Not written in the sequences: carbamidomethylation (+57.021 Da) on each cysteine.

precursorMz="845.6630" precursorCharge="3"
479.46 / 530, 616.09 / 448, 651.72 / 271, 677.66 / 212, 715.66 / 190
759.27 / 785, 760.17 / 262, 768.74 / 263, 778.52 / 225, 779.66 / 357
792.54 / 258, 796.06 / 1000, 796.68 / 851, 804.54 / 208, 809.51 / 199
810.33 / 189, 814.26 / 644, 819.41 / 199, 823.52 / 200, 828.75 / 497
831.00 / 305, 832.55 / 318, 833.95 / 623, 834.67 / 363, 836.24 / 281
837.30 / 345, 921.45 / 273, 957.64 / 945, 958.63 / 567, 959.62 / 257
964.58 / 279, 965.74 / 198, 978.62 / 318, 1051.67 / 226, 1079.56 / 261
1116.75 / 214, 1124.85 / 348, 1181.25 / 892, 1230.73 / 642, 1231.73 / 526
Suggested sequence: (+27.99)-CVNGQCVCDEGYTGEDCSQLR (35%)
Neutral mass: 2533.967 Da
Fragment annotation:
479.46 / 530 unassigned, 616.09 / 448 unassigned, 651.72 / 271 unassigned, 677.66 / 212 unassigned, 715.66 / 190 unassigned
759.27 / 785 unassigned, 760.17 / 262 unassigned, 768.74 / 263 unassigned, 778.52 / 225 y6, 779.66 / 357 unassigned
792.54 / 258 unassigned, 796.06 / 1000 unassigned, 796.68 / 851 unassigned, 804.54 / 208 unassigned, 809.51 / 199 unassigned
810.33 / 189 unassigned, 814.26 / 644 unassigned, 819.41 / 199 unassigned, 823.52 / 200 unassigned, 828.75 / 497 unassigned
831.00 / 305 unassigned, 832.55 / 318 unassigned, 833.95 / 623 unassigned, 834.67 / 363 unassigned, 836.24 / 281 unassigned
837.30 / 345 unassigned, 921.45 / 273 unassigned, 957.64 / 945 unassigned, 958.63 / 567 unassigned, 959.62 / 257 unassigned
964.58 / 279 y8, 965.74 / 198 y8 M+1, 978.62 / 318 unassigned, 1051.67 / 226 unassigned, 1079.56 / 261 unassigned
1116.75 / 214 unassigned, 1124.85 / 348 y19(2+) or b19(2+), 1181.25 / 892 b20(2+), 1230.73 / 642 unassigned, 1231.73 / 526 unassigned

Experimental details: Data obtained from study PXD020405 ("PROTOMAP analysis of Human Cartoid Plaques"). Biological source: Homo sapiens. Conditions of this sample: material: carotid atherosclerotic plaque tissue; clinical group: carotid atherosclerosis; method: SDS-PAGE in-gel tryptic digest, label-free LC-MS/MS; fraction: gel band 1. Protease for the digest: trypsin. The spectra were recorded with CID fragmentation. Fragment masses are of low resolution, good to about 0.5 m/z.